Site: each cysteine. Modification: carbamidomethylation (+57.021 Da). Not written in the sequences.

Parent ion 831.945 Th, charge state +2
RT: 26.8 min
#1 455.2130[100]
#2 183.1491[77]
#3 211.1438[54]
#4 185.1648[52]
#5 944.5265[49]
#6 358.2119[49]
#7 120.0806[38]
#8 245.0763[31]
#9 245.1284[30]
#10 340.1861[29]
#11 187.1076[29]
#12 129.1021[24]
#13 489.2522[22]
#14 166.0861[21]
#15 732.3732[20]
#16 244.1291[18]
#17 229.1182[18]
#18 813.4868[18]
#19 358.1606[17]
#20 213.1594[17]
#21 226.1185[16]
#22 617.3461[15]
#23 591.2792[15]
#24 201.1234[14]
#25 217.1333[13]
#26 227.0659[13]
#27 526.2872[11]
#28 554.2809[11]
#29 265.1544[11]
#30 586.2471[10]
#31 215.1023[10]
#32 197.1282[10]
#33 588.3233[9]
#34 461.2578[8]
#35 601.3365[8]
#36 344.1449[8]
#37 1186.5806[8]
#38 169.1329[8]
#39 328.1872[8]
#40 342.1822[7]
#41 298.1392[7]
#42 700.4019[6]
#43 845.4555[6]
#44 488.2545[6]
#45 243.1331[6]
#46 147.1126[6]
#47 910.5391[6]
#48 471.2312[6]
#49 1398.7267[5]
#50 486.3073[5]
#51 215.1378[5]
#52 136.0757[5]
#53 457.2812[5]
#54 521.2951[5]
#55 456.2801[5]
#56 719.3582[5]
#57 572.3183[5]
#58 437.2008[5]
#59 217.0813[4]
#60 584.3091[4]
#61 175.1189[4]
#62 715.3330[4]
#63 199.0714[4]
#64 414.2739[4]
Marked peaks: 455.2130 is internal PIED | 185.1648 is a2 | 944.5265 is b8 | 358.2119 is internal PFL | 120.0806 is imm(F) | 340.1861 is internal PIE | 489.2522 is internal PFLM | 166.0861 is y1 | 813.4868 is b7 | 358.1606 is internal IED | 213.1594 is b2 | 554.2809 is internal PIEDV | 265.1544 is y2 | 344.1449 is internal EDV | 328.1872 is b3 | 342.1822 is internal LMP | 700.4019 is b6 | 1398.7267 is b12 | 486.3073 is internal KPFL | 521.2951 is b9²⁺ | 456.2801 is b4 | 719.3582 is y6
Candidates:
1) VIDKPFLMPIEDVF, probability 0.99
Modified residues: none
Formula: C80H123N15O21S
Calculated mass: 1661.8739 Da
Matched intensity: 47%
Bond coverage: 9 of 13
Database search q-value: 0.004

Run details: Cleavage enzyme: trypsin. The peptide ions were fragmented by HCD; the mass spectrometer was Q Exactive.